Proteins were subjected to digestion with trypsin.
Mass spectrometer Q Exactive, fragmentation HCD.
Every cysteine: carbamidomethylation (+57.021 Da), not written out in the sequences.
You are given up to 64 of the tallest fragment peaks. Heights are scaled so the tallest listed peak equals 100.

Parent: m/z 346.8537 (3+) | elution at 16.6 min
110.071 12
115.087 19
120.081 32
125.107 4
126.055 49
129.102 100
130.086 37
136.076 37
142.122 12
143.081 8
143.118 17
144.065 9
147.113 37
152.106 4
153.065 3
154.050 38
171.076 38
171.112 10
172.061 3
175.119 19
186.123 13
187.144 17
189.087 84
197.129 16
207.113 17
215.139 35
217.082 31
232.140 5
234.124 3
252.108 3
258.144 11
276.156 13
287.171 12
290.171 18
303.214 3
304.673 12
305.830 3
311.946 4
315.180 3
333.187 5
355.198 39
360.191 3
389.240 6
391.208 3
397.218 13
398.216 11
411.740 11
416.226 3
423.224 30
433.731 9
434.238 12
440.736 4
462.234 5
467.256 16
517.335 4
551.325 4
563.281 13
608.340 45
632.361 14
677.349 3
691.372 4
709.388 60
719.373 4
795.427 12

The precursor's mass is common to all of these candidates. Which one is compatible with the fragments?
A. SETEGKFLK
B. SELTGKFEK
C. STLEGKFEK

B (SELTGKFEK).

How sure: 0.99
Peak annotations: 147.113 y1, 276.156 y2, 423.224 y3, 551.325 y4, 608.340 y5, 304.673 y5^2, 709.388 y6, 355.198 y6^2, 411.740 y7^2, 217.082 b2, 129.102 y1-H2O, 130.086 y1-NH3, 258.144 y2-H2O, 691.372 y6-H2O, 467.256 y8-H2O^2, 189.087 a2, 186.123 int. GK, 187.144 int. LT-CO, 197.129 int. LT-H2O, 215.139 int. LT, 287.171 int. TGK, 434.238 int. TGKF, 462.234 int. GKFE, 120.081 imm(F)
Another precursor seems to contribute: VAAYDKLEK [z=3] - 171.112 b2, 389.240 y3, 517.335 y4, 632.361 y5, 795.427 y6